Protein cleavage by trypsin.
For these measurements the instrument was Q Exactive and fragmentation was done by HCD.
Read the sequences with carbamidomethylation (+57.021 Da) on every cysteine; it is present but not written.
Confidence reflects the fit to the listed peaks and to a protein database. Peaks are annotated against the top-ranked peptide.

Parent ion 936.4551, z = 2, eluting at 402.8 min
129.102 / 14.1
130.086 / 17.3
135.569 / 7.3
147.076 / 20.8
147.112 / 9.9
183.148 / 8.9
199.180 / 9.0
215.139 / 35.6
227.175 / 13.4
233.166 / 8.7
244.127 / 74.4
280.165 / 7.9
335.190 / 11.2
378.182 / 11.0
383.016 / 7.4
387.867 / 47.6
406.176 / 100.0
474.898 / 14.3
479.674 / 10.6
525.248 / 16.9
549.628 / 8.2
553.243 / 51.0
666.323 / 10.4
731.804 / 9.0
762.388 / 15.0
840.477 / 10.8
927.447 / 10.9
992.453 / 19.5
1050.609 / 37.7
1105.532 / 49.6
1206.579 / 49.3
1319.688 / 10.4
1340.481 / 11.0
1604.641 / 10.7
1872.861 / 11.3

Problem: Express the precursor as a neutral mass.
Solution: Taking the proton mass 1.00728 off the m/z and then multiplying by 2 gives 1870.896 Da.

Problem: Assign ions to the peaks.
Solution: b3+ = 406.18, internal KD = 244.13, b4+ = 553.24, y10+ = 1105.53, y11+ = 1206.58, internal LT = 215.14, y9+ = 992.45, y1-NH3+ = 130.09, a4+ = 525.25, y7+ = 762.39, y1-H2O+ = 129.10, y3+ = 335.19, a3+ = 378.18, parent-H2O++ = 927.45, b5+ = 666.32, y1+ = 147.11

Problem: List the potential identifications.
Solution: {"[Gln->pyro-Glu]-QFFFLTLDDSPKDSTK": "99%"}

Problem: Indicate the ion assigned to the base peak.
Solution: m/z 406.176 is labelled b3+, which refers to the first 3 residues (QFF), charge 1+.